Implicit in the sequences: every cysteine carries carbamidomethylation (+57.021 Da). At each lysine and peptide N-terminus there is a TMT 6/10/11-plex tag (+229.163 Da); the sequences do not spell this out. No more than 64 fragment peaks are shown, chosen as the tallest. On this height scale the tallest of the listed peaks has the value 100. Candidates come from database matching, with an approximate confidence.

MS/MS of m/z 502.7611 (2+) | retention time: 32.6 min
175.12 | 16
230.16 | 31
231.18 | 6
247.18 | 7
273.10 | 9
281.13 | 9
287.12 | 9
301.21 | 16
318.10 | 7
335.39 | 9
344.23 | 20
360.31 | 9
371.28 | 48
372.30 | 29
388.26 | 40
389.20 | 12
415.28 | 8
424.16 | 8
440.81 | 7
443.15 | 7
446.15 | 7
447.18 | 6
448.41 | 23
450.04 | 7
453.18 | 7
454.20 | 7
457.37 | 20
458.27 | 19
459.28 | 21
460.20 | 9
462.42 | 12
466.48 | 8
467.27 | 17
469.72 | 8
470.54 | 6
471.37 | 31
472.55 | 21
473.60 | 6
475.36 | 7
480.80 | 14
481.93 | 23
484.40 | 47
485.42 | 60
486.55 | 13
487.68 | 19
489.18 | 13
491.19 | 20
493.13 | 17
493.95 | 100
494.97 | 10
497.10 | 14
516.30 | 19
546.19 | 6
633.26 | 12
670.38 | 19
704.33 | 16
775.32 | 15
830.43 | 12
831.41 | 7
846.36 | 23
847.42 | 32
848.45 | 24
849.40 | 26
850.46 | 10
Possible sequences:
* AASGPGCR - 99%
PTMs: only the fixed ones
Precursor error: +0.4 ppm
Share of listed intensity explained: 27%
Bond coverage: 6 of 7
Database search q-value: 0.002
Source protein: Rhomboid domain-containing protein 2 (RHBDD2, Q6NTF9)
Residues: 2-9
Neutral mass: 1003.508 Da
Ion assignments:
p-18^2 493.95
b3 459.28
a2 344.23
b6 670.38
b4 516.30
y1 175.12
y7 704.33
b1 301.21
y4 489.18
b7 830.43
y6 633.26
y2 335.39
a1 273.10
b7+i 831.41
y2-17 318.10
y5 546.19

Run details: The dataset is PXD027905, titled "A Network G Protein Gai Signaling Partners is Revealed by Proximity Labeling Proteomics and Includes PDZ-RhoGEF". Organism(s): Homo sapiens. Enzyme: trypsin. Spectra were acquired by CID fragmentation; the instrument was Orbitrap Fusion. Expect fragment mass errors of up to 0.5 m/z.